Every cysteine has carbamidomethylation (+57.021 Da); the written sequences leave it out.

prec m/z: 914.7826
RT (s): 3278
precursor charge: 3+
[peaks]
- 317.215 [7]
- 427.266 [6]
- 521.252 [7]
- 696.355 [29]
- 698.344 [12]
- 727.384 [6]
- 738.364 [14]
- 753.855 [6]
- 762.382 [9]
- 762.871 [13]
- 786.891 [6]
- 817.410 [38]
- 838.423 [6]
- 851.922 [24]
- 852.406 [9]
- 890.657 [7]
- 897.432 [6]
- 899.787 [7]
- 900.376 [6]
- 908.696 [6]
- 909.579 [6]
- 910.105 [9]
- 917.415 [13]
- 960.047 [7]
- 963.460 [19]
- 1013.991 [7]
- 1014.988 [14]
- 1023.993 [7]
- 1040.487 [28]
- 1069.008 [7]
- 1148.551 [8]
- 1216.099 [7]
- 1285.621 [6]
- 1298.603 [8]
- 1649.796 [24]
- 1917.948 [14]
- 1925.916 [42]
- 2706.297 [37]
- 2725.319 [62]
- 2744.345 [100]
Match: AKNIDSSTPFGTQQNLNTESYEGIK [90%]
Modifications: none; Mass error: +4.2 ppm; Intensity explained: 45%; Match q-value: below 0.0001; Protein: Glutamate synthase domain-containing protein 2 (SAMN05444388_105155, A0A1M5NX10); Species: Flavobacterium johnsoniae; Observed mass: 2741.326 Da; Residues the ladder does not order: A1-I4, D5-S7, P9-T12, N15-L16, N17-T18, S20-E22, G23-I24
Peak assignments: 317.215 is y3+, 427.266 is b4+, 696.355 is y6+, 698.344 is y12++, 738.364 is b14++, 753.855 is y13-NH3++, 762.382 is y13++, 817.410 is b8+, 851.922 is b16++, 897.432 is b9-NH3+, 963.460 is y17++, 1013.991 is y18++, 1014.988 is b19-H2O++, 1023.993 is b19++, 1040.487 is y9+, 1298.603 is b24++, 1917.948 is b18+, 1925.916 is y17+

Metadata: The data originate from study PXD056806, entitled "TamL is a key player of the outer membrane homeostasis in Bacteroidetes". The sample was taken from Flavobacterium johnsoniae. Digest: trypsin. Instrument: timsTOF Pro.